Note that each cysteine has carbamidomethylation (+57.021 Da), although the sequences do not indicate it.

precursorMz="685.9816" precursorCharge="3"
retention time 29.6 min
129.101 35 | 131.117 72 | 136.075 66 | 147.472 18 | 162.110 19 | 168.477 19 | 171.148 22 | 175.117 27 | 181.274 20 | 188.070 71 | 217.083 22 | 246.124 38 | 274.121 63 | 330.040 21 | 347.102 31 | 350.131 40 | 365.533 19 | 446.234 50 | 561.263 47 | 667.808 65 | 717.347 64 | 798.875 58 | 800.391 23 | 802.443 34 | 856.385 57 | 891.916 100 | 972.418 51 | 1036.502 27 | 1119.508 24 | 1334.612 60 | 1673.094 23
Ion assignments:
175.12 y1+
446.23 y4+
561.26 y5+
802.44 y7+
1334.61 y12+
667.81 y12++
717.35 y13++
798.88 y14++
856.39 y15++
891.92 y16++
274.12 b2+
246.12 a2+
217.08 int. SE
347.10 int. CAD
350.13 int. ADY
136.08 Y immonium
Possible identities:
1. LCADYVSENSDKIDEAAR (prob. 0.99)
Modified residues: only the fixed ones | Mass error: +0.7 ppm | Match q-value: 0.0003 | Protein match: SEC7 domain-containing protein (agef-1, G5EFH7) | Residues: 1151-1168 | Residues the ladder does not order: L1-C2, S7-D11, K12-I13, E15-A17

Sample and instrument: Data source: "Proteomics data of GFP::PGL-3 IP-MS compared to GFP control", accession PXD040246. Sample: Caenorhabditis elegans. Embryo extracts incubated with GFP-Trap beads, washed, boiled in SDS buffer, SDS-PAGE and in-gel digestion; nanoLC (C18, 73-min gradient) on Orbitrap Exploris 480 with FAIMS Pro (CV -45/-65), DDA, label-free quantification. Experimental condition: material: embryos; treatment: heat stress (26 °C); extract: GFP-Trap immunoprecipitation. The protein sample was treated with trypsin for digestion. Spectra were recorded on Orbitrap Exploris 480 using HCD fragmentation.